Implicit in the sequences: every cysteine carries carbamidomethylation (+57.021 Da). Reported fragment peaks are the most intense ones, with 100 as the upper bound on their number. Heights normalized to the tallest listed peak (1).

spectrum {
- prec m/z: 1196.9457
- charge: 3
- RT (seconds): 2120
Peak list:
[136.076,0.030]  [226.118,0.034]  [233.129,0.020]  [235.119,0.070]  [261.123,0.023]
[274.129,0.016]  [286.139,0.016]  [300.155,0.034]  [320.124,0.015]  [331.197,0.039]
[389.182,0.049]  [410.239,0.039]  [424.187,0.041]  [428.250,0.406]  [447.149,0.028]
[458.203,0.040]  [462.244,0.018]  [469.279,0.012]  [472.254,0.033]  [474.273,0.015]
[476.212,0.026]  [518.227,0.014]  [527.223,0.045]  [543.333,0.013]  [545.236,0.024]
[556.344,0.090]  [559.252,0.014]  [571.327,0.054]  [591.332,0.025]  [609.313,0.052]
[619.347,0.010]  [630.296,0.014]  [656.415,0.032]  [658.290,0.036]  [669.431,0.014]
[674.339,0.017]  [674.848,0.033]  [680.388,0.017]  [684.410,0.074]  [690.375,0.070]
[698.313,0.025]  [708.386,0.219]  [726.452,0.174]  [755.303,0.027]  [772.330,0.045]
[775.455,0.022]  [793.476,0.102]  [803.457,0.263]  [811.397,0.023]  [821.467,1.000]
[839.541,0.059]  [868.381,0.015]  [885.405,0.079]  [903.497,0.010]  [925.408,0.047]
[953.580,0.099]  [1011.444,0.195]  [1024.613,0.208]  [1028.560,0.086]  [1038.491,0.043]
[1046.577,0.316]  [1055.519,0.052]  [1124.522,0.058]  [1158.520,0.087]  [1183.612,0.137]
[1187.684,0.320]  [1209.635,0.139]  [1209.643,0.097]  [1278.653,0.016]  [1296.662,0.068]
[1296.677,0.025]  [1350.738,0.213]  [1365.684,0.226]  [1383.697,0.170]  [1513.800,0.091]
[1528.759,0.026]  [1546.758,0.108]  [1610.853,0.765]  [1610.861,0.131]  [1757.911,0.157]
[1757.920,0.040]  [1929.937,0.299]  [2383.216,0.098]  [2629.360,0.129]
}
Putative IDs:
- HPGGLFVLPQYSSYLGDFPYYYANLGLKPPSK	very high
Theoretical neutral mass: 3587.8129 Da; Precursor error: +0.7 ppm; Cleavages seen: 23 of 31; Source protein: Exostosin-1 (EXT1, Q16394); Species: Homo sapiens; Precursor neutral mass: 3587.815 Da; Stretches of unproven order: H1-P2, G3-L5, P9-Q10, L15-D17, P30-K32
Assignments:
imm Y 136.08
int(PQ) 226.12
int(PY-CO) 233.13
b2 235.12
int(PY) 261.12
b3-H2O 274.13
int(LGD) 286.14
int(GDF) 320.12
y3 331.20
int(PQY) 389.18
y4-H2O 410.24
int(PYY) 424.19
y4 428.25
b5 462.24
int(PGGLF) 472.25
int(PQYS) 476.21
y5 556.34
int(PGGLFV) 571.33
b6 609.31
int(PYYYA) 658.29
y6 669.43
a7 680.39
b7-H2O 690.38
b7 708.39
y7 726.45
int(PYYYAN) 772.33
a8 793.48
b8-H2O 803.46
b8 821.47
y8 839.54
y9 953.58
y10 1024.61
b10-H2O 1028.56
b10 1046.58
y11 1187.68
b11 1209.64
b12-H2O 1278.65
b12 1296.68
y12 1350.74
b13-H2O 1365.68
b13 1383.70
y13 1513.80
b14-H2O 1528.76
b14 1546.76
y14 1610.86
y15 1757.92

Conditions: In terms of species, the sample is from Homo sapiens. Recorded for this sample: strain: FreeStyle 293-F; material: purified recombinant protein complex (EXT1-EXT2); genotype: co-expression of N-terminally truncated EXT1 and EXT2 (His-tagged, secreted); extract: in-gel trypsin digest. Digestion of the proteins employed trypsin. Acquisition was done on Q Exactive.